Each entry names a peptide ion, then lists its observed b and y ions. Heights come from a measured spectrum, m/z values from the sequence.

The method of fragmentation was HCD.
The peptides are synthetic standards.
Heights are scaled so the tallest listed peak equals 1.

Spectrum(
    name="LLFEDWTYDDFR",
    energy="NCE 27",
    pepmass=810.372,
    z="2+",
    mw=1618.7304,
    mz=[227.175,816.352,1117.458,1393.570,1002.432,1246.501,322.187,715.305,552.241,697.288,374.244,437.214,618.313,503.286,175.119,804.393,1506.654,753.830,905.440,623.754,1298.558],
    rel=[1.000,0.820,0.810,0.810,0.610,0.590,0.530,0.470,0.210,0.210,0.200,0.140,0.130,0.100,0.050,0.050,0.050,0.030,0.030,0.020,0.010],
    ann=["b2","y6","y8","y10","y7","y9","y2","y5","y4","y10^2","b3","y3","b5","b4","y1","b6","y11","y11^2","b7","y9^2","b10"]
)

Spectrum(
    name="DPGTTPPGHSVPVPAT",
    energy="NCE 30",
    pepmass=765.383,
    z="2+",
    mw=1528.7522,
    mz=[288.155,1058.563,1242.611,472.204,1046.490,371.156,484.277,270.108,1159.611,213.087,523.749,572.275,191.103,474.215,621.809,860.390,947.422,387.224,961.510,1143.543,705.854,864.457],
    rel=[1.000,0.300,0.270,0.130,0.130,0.110,0.080,0.070,0.070,0.060,0.040,0.040,0.030,0.030,0.030,0.030,0.030,0.020,0.020,0.020,0.010,0.010],
    ann=["y3","y11","b13","b5","b11","b4","y5","b3","y12","b2","b11^2","b12^2","y2","b10^2","b13^2","b9","b10","y4","y10","b12","b15^2","y9"]
)

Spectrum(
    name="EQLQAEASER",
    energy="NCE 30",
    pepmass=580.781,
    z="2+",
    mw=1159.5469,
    mz=[662.310,790.369,903.453,175.119,258.108,591.273,462.231,391.194,371.193],
    rel=[1.000,0.820,0.820,0.690,0.460,0.440,0.390,0.330,0.190],
    ann=["y6","y7","y8","y1","b2","y5","y4","y3","b3"]
)

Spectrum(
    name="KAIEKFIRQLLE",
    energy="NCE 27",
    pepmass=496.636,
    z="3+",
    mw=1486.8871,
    mz=[614.382,670.924,148.060,680.403,261.145,644.885,442.266,557.840,658.388,771.472,570.361,493.811,918.541,523.821,588.343,200.139,313.223,359.218,415.760,459.774,717.429],
    rel=[1.000,0.980,0.840,0.460,0.240,0.160,0.130,0.130,0.120,0.110,0.080,0.060,0.050,0.040,0.040,0.030,0.030,0.030,0.030,0.020,0.010],
    ann=["b10^2","b11^2","y1","y11^2","y2","y10^2","b4","b9^2","y5","y6","b5","b8^2","y7","y8^2","y9^2","b2","b3","b6^2","b7^2","y7^2","b6"]
)

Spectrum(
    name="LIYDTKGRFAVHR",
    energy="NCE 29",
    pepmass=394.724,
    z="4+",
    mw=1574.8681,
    mz=[593.826,450.574,536.312,675.357,421.741,357.877,175.119,485.788,422.240,488.269,227.175,396.219,312.178,482.283,411.246,629.352,324.195,505.266,393.230],
    rel=[1.000,0.720,0.700,0.600,0.480,0.390,0.320,0.270,0.220,0.170,0.110,0.110,0.040,0.040,0.030,0.030,0.020,0.020,0.010],
    ann=["y10^2","y11^3","y9^2","y11^2","y7^2","y9^3","y1","y8^2","b11^3","y12^3","b2","b7^2","y2","y4","y3","y5","y8^3","b4","y6^2"]
)

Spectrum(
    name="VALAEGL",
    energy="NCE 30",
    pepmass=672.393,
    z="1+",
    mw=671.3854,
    mz=[284.197,355.234,484.277,541.298,502.287,389.203,171.113,132.102,318.166,189.123,573.324],
    rel=[1.000,1.000,0.800,0.730,0.530,0.520,0.420,0.370,0.350,0.260,0.150],
    ann=["b3","b4","b5","b6","y5","y4","b2","y1","y3","y2","y6"]
)

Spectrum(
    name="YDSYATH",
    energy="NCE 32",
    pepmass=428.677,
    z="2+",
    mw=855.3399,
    mz=[156.077,257.124,578.257,328.162,693.284,279.098,491.225,366.130],
    rel=[1.000,0.460,0.310,0.260,0.210,0.160,0.090,0.080],
    ann=["y1","y2","y5","y3","y6","b2","y4","b3"]
)

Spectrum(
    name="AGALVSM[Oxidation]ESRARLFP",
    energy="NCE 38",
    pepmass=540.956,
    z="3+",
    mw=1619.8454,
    mz=[654.840,605.306,200.103,129.066,711.382,116.071,423.751,313.187,775.411,263.139,746.901,488.272,561.790,603.361,380.235],
    rel=[1.000,0.900,0.800,0.600,0.320,0.280,0.280,0.160,0.160,0.100,0.100,0.060,0.060,0.060,0.040],
    ann=["y11^2","y10^2","b3","b2","y12^2","y1","y7^2","b4","y14^2","y2","y13^2","y8^2","y9^2","y5","y6^2"]
)

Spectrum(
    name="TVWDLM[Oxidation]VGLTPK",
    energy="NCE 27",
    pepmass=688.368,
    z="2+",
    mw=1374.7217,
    mz=[1175.613,588.310,989.534,201.123,244.166,874.507,345.213,761.423,515.319,614.387,437.757,502.230,387.203,458.297,861.417,1031.523,1132.571,615.314,637.844,762.349,918.439],
    rel=[1.000,0.810,0.520,0.410,0.370,0.310,0.250,0.240,0.220,0.180,0.080,0.060,0.040,0.030,0.030,0.030,0.030,0.020,0.020,0.020,0.020],
    ann=["y10","y10^2","y9","b2","y2","y8","y3","y7","y5","y6","y8^2","b4","b3","y4","b7","b9","b10","b5","y11^2","b6","b8"]
)

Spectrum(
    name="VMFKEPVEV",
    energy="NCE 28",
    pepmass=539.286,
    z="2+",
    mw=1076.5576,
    mz=[847.456,831.443,231.116,443.250,118.086,960.486,635.322,978.496,732.375,247.129,700.388,366.691,572.293,480.747,506.280,378.185,416.225,489.752],
    rel=[1.000,0.420,0.350,0.320,0.290,0.270,0.200,0.200,0.160,0.130,0.130,0.100,0.080,0.050,0.050,0.030,0.030,0.020],
    ann=["y7","b7","b2","y4","y1","b8","b5","y8","b6","y2","y6","b6^2","y5","b8^2","b4","b3","b7^2","y8^2"]
)